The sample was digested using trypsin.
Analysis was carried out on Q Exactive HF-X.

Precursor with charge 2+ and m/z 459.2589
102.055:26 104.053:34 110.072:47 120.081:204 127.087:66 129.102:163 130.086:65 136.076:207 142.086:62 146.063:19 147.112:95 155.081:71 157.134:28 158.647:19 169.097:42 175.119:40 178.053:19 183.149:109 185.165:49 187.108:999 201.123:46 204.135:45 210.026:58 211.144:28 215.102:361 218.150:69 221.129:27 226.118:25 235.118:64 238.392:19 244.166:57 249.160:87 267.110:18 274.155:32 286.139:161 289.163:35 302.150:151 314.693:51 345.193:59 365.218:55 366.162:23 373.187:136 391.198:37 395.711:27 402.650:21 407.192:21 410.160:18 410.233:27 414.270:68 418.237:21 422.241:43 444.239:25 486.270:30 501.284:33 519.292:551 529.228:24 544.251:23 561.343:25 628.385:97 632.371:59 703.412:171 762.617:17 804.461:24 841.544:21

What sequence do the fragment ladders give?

With a charge of 2+, the precursor at m/z 459.2589 amounts to 916.503 Da as a neutral molecule.

y series (read from the C-terminus; start 19.018, water plus a proton):
y1 147.112: +128.094 = K
y2 218.150: +71.038 = A
y3 365.218: +147.068 = F
y4 422.241: +57.023 = G
y5 519.292: +97.051 = P
y6 632.371: +113.079 = L/I
y7 703.412: +71.041 = A
Remaining mass between the last y ion and MH+: 214.10 = a gap that may be D + V (this step gives no order)

b-ion series, N-terminus onward, starting at 1.007 (a proton):
b2 215.102: +214.095 = a gap that may be D + V (this step gives no order)
b3 286.139: +71.037 = A

Partial sequence: (214.095 Da)ALPGFAK. Each L may be isoleucine.

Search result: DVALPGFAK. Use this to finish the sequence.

214.095 = DV (calculated 214.095)
The whole peptide comes to 916.502 Da, against 916.503 measured.

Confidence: 0.99
Assignments: {"y1": 147.112, "y2": 218.150, "y3": 365.218, "y4": 422.241, "y5": 519.292, "y6": 632.371, "y7": 703.412, "b2": 215.102, "b3": 286.139, "y1-18": 129.102, "y1-17": 130.086, "y2-17": 201.123, "a2": 187.108, "internal PG-28": 127.087, "internal PG": 155.081, "internal LP-28": 183.149, "internal LP": 211.144, "internal PGF": 302.150, "internal PGFA": 373.187, "immonium F": 120.081}